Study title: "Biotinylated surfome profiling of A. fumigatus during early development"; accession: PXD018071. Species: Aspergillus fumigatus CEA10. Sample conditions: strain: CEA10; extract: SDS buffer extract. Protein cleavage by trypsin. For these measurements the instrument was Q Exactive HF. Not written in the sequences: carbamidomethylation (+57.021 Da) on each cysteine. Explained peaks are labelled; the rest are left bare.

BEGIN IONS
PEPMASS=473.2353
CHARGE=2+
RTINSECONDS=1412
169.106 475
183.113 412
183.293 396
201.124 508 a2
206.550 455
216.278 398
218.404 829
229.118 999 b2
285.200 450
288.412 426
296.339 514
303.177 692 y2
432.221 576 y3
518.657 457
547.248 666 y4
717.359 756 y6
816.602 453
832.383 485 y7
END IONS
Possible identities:
1) LDAVDEQR - 99%
Modifications: none
Theoretical neutral mass: 944.4563 Da
Explained intensity: 47%
Bond coverage: 5 of 7
Protein's organism: Aspergillus fumigatus
Neutral mass: 944.456 Da
Stretches of unproven order: A3-V4, Q7-R8